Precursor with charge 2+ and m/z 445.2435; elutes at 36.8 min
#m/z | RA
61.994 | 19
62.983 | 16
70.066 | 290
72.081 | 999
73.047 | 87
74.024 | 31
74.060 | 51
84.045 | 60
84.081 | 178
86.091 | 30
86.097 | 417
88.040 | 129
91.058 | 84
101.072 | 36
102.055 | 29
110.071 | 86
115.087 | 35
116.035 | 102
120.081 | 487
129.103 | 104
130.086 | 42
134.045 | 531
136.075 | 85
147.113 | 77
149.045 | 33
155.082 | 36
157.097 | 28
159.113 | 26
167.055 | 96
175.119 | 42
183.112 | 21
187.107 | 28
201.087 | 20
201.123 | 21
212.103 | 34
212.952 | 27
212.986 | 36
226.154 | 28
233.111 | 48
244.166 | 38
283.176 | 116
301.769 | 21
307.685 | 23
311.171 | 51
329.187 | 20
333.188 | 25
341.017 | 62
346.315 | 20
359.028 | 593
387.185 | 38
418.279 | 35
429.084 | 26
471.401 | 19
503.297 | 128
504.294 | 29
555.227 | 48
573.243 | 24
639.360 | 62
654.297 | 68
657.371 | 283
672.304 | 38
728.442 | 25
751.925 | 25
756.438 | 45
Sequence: KGFIGPGVD [90%]
PTMs: none | Elemental formula: C41H64N10O12 | Calculated mass: 888.4705 Da | Precursor mass error: +2.2 ppm | Share of listed intensity explained: 63% | Bonds covered: 4 of 8 | Precursor neutral mass: 888.472 Da | Residues the ladder does not order: K1-F3, I4-G5, P6-G7
Peak annotations: 134.045: y1+, 233.111: y2+, 387.185: y4+, 333.188: b3+, 503.297: b5+, 657.371: b7+, 329.187: b7++, 756.438: b8+, 116.035: y1-H2O+, 639.360: b7-H2O+, 728.442: a8+, 129.103: internal GV-CO, 155.082: internal GP, 157.097: internal GV, 212.103: internal GPG, 311.171: internal GPGV, 70.066: imm P, 72.081: imm V, 84.081: imm K-NH3, 86.097: imm L/I, 88.040: imm D, 120.081: imm F

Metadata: The origin of the sample is Bos taurus. Sample details: strain: German Holstein; material: kidney cortex and medulla; medium: total mixed ration, 15% crude protein. Proteins were cut into peptides with trypsin. The spectra were recorded on Q Exactive HF.